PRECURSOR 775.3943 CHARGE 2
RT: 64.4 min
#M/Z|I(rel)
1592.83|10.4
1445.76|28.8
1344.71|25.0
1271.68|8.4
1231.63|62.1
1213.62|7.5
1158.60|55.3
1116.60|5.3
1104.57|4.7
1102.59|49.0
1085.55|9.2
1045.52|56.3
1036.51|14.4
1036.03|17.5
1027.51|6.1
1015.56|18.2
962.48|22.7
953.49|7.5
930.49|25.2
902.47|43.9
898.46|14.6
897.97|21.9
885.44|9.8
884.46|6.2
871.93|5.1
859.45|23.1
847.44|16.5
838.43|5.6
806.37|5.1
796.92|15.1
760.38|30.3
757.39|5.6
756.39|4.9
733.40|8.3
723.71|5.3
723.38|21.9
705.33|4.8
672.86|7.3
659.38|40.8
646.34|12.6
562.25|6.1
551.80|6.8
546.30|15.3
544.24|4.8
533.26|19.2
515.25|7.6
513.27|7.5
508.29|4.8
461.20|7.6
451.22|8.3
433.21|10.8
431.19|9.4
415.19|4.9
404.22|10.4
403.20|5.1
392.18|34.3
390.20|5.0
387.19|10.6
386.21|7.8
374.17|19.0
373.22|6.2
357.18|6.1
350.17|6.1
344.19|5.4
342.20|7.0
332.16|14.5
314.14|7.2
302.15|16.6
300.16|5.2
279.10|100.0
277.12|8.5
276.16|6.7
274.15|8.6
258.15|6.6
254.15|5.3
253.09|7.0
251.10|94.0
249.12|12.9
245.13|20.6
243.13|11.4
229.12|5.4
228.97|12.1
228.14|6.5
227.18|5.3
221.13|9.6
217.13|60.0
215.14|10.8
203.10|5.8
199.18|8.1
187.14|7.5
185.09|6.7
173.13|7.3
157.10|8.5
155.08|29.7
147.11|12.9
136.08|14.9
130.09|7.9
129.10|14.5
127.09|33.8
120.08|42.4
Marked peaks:
147.11	y1 +K
276.16	y2 +E
404.22	y3 +Q
533.26	y4 +E
646.34	y5 +L
760.38	y6 +N
859.45	y7 +V
930.49	y8 +A
1045.52	y9 +D
1158.60	y10 +L
1271.68	y11 +I
279.10	b2 +DY
392.18	b3 +I
129.10	y1-H2O
130.09	y1-NH3
258.15	y2-H2O
386.21	y3-H2O
515.25	y4-H2O
1027.51	y9-H2O
374.17	b3-H2O
251.10	a2
300.16	int LDA
342.20	int ILD
136.08	immonium Y
Candidates, best first: {"DYILDAVNLEQEK": "99%"}
Monoisotopic mass: 1548.7672 Da | Error: +4.4 ppm | Intensity explained: 36% | Backbone bonds with an ion: 11 of 12 | Residues the ladder does not order: D1-Y2

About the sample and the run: Conditions of this sample: organism: Metallosphaera javensis and Candidatus Micrarchaeota ARM-1; material: whole cells; treatment: co-culture with symbiont ARM-1. Proteins were cut into peptides with trypsin. Mass spectrometer Orbitrap Exploris 480, fragmentation HCD.